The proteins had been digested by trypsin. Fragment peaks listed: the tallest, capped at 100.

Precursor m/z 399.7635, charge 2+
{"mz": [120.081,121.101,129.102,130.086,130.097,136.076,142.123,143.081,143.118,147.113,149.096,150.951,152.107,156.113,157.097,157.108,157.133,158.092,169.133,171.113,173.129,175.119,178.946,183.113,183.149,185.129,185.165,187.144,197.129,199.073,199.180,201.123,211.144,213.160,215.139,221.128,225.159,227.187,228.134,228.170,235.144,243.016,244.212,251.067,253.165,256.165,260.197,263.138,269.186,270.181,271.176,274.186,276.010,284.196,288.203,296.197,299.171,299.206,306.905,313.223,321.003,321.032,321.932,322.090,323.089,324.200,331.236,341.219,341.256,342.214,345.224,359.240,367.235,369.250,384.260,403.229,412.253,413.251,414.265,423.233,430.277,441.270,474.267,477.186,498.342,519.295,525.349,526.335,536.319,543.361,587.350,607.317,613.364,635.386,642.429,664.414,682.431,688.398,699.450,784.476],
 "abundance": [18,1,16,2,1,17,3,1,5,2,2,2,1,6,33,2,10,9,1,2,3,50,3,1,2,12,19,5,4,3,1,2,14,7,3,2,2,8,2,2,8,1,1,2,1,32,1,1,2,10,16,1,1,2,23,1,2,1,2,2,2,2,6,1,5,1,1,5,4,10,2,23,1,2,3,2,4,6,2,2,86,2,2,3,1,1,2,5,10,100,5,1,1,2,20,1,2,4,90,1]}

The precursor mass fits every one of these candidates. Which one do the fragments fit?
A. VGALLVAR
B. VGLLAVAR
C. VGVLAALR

Answer: C

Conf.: high
Fragment ions: 129.102 [a2], 143.081 [internal AA], 157.097 [b2], 157.108 [y1-H2O], 157.133 [internal LA-CO], 158.092 [y1-NH3], 175.119 [y1], 185.129 [internal LA], 185.165 [internal VL-CO], 213.160 [internal VL], 228.170 [a3], 256.165 [b3], 270.181 [internal GVL], 271.176 [y2-NH3], 284.196 [internal VLA], 288.203 [y2], 341.219 [internal GVLA], 341.256 [a4], 342.214 [y3-NH3], 359.240 [y3], 369.250 [b4], 413.251 [y4-NH3], 430.277 [y4], 526.335 [y5-NH3], 543.361 [y5], 642.429 [y6], 682.431 [y7-NH3], 699.450 [y7]